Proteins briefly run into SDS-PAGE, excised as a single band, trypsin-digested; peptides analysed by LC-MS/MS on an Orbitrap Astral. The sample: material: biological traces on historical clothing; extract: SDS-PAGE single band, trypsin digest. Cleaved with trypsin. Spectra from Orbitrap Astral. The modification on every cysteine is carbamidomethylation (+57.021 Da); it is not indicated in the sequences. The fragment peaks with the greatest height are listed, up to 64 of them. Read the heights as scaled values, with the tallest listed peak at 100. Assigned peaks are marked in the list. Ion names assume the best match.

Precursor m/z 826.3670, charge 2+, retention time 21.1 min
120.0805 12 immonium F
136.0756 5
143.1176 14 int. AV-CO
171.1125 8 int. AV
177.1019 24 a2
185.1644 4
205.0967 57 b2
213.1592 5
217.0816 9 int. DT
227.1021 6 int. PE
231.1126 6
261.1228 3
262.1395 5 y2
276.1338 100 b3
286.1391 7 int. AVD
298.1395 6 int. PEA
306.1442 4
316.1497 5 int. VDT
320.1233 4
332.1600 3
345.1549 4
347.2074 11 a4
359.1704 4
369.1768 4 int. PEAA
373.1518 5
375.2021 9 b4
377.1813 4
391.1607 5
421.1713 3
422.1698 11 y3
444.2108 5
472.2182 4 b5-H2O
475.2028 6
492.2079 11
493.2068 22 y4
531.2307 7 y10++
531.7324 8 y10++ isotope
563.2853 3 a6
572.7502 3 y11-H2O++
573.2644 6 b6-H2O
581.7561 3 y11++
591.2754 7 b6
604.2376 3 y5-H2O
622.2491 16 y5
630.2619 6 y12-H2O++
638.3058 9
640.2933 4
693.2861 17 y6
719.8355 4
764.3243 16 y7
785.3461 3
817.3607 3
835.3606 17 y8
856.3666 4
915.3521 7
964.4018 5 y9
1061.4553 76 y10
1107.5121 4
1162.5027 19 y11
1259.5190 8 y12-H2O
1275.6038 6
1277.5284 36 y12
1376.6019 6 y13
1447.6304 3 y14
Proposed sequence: GFAVDTPEAAAEACDK, 99%
PTMs: only the fixed ones
Chemical formula: C69H106N18O27S
Theoretical neutral mass: 1650.7196 Da
Mass error: -0.1 ppm
Explained intensity: 82%
Cleavages seen: 13 of 15
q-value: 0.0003